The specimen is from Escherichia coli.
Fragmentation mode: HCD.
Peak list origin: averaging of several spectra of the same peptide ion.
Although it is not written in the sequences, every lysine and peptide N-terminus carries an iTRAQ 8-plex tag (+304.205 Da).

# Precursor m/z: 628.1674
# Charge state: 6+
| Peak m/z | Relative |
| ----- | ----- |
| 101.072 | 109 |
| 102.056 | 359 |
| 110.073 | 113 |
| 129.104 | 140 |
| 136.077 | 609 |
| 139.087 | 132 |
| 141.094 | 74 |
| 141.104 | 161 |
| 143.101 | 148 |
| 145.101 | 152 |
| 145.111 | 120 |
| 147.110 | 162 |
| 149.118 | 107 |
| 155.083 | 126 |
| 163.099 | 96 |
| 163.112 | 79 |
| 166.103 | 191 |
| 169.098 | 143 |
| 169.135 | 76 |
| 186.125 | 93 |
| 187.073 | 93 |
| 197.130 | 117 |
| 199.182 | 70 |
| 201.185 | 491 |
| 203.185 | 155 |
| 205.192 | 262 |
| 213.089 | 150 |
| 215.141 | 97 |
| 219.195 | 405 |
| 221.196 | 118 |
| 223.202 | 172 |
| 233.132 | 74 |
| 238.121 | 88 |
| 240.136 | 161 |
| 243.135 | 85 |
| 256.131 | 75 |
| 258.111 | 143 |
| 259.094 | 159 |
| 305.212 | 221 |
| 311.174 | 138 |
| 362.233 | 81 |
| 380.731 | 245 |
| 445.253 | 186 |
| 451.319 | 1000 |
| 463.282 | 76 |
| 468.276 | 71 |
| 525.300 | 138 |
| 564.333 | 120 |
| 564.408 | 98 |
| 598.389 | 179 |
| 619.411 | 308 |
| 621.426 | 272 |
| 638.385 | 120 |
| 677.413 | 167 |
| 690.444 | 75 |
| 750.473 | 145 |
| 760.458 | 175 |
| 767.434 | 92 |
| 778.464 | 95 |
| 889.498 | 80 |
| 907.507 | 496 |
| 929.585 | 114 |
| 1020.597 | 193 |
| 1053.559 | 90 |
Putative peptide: YGLETANPVGPDGTYLPGTYPTLDGVNVFK
Assignment confidence: 60%
Alternative assignments: another sequence or form (prob. 40%)
Fragment assignments:
451.319,y1
598.389,y2
468.276,b1
525.300,b2
638.385,b3
767.434,b4
1053.559,b7
238.121,internal-PGT-H2O
256.131,internal-PGT
311.174,internal-NPV
102.056,imm. E
136.077,imm. Y
305.212,cleaved tag